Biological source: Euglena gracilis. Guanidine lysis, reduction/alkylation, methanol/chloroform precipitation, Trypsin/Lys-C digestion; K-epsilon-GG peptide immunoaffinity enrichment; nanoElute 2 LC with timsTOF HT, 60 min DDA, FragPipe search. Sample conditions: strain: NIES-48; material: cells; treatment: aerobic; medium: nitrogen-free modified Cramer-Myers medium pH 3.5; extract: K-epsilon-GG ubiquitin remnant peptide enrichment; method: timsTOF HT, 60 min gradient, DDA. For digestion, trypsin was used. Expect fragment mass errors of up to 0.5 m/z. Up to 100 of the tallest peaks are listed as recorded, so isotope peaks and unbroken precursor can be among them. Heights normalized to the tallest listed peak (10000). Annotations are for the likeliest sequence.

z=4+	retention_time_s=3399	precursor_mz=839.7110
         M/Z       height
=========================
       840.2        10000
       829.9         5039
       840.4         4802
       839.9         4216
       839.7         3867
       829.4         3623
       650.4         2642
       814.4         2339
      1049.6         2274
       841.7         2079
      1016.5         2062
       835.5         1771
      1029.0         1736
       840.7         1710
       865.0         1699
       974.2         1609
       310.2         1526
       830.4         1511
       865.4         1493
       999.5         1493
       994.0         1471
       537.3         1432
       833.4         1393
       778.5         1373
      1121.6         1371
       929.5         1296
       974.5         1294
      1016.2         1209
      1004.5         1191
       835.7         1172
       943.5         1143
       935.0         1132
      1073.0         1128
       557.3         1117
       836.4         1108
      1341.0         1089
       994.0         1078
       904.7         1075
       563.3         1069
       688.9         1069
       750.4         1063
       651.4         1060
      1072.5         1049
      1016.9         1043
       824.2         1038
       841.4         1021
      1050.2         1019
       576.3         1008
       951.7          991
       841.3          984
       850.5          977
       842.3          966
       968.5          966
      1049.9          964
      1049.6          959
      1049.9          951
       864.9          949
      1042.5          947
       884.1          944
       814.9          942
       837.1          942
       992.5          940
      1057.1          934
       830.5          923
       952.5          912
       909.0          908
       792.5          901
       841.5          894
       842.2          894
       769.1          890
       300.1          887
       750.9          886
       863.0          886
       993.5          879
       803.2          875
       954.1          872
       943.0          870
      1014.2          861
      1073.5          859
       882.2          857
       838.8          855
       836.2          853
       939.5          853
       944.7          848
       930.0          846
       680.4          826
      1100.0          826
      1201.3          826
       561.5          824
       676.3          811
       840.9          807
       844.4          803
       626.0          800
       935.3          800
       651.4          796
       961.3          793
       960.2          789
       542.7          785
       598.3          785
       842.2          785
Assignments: 557.3 [y5], 829.9 [y15^2], 865.0 [y16^2], 1029.0 [y19^2], 1072.5 [y20^2], 1016.5 [y28^3], 1049.6 [y29^3], 310.2 [b3], 537.3 [b5], 650.4 [b6], 778.5 [b7], 814.4 [b15^2], 943.0 [b18^2], 999.5 [b19^2], 835.5 [parent-18^4], 651.4 [b6 M+1]
Plausible peptides:
* PLVQVLKISSFSAEQAGEILEIAM(ox)DIKANPK | 0.90
Modified residues: oxidation on M24
Chemical formula: C150H251N37O47S
Theoretical neutral mass: 3354.8109 Da
Error: +1.2 ppm
Intensity explained: 22%
Cleavages seen: 12 of 30
Protein match: ornithine carbamoyltransferase (A0A142D9X7)
Position in protein: 2-32
Observed mass: 3354.815 Da
Residues the ladder does not order: P1-L2, Q4-V5, I8-F11, A13-Q15, G17-E18, L20-I26, K27-K31